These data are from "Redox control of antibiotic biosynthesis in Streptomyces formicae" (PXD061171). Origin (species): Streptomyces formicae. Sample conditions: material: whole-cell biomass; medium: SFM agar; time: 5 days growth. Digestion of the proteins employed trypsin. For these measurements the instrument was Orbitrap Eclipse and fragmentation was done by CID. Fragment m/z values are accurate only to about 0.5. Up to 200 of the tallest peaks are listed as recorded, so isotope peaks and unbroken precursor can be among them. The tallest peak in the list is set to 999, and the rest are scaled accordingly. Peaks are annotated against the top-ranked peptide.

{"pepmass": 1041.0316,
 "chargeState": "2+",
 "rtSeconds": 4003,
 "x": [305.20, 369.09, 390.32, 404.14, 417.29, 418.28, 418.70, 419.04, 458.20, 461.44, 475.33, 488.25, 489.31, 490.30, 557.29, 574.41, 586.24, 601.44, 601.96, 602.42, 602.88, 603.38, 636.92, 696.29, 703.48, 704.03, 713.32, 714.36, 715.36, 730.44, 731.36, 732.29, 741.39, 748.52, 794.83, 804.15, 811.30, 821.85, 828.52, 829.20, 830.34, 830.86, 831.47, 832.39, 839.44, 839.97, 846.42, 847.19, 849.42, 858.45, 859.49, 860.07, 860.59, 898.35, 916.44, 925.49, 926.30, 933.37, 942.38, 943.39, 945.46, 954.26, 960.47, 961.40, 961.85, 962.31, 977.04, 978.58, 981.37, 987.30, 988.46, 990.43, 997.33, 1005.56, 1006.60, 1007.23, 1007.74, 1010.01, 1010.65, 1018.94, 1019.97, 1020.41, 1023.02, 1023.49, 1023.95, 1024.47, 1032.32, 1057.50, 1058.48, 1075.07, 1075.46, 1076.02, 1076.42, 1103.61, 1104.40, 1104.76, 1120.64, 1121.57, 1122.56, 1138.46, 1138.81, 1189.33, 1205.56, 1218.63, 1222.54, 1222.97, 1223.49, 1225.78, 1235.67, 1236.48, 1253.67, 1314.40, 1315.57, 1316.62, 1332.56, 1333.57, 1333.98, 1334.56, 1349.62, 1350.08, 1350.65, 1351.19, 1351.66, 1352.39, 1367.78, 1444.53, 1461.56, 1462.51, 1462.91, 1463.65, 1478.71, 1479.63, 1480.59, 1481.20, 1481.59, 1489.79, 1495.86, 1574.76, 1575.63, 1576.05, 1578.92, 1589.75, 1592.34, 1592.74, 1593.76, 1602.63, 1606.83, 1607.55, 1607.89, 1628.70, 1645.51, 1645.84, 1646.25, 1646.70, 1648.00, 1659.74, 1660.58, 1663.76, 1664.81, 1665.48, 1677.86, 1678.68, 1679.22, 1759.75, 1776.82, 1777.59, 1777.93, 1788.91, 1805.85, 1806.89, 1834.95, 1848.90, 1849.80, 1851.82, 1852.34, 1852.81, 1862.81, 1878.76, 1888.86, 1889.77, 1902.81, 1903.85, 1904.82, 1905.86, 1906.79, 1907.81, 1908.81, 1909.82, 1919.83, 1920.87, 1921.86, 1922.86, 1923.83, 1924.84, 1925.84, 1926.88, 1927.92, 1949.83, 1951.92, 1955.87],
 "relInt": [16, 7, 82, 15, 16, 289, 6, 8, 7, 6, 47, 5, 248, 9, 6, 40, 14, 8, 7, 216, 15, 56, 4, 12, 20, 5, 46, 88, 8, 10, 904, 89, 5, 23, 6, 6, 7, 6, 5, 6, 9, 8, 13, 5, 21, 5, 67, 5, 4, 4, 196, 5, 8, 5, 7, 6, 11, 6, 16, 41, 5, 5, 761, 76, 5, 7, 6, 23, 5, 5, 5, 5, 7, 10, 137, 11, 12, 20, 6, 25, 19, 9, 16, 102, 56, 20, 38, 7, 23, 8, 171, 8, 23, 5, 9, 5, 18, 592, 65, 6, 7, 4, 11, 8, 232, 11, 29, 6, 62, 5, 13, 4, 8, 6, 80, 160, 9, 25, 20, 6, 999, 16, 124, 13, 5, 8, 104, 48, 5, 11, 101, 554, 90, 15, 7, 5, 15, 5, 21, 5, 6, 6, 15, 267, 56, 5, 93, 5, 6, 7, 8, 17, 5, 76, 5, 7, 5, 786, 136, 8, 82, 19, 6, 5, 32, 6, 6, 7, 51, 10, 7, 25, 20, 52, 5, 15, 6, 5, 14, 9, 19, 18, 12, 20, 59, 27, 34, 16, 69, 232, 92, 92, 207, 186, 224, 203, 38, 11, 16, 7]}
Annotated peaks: 475.33 y4, 731.36 y6, 846.42 y7, 960.47 y8, 1075.46 y9, 1222.54 y10, 1479.63 y12, 1592.74 y13, 1663.76 y14, 418.28 b1, 489.31 b2, 602.42 b3, 859.49 b5, 1006.60 b6, 1121.57 b7, 1235.67 b8, 1478.71 b10, 1606.83 b11, 1677.86 b12, 1805.85 b13, 1906.79 b14, 714.36 y6-NH3, 943.39 y8-NH3, 1058.48 y9-NH3, 1575.63 y13-NH3, 1646.70 y14-NH3, 390.32 a1, 574.41 a3, 703.48 a4, 978.58 a6, 1333.57 y11-NH3 or b9-NH3, 1350.65 y11 or b9, 1461.56 y12-H2O or b10-NH3, 490.30 b2 13C, 715.36 y6-NH3 13C, 732.29 y6 13C, 961.40 y8 13C, 1122.56 b7 13C, 1236.48 b8 13C, 1480.59 y12 13C, 1593.76 y13 13C, 1664.81 y14 13C, 1678.68 b12 13C, 1806.89 b13 13C, 1907.81 b14 13C
ID: (tmtpro)-IAIEQFDNDQQAQTR
Estimated probability: 0.99
Alternatives: none found
Share of listed intensity explained: 71% | Cleavages seen: 13 of 14 | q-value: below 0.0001 | Protein: Putative arginine/ornithine binding protein (KY5_5402c, A0A291QF40) | Protein positions: 212-226 | Neutral mass: 2080.049 Da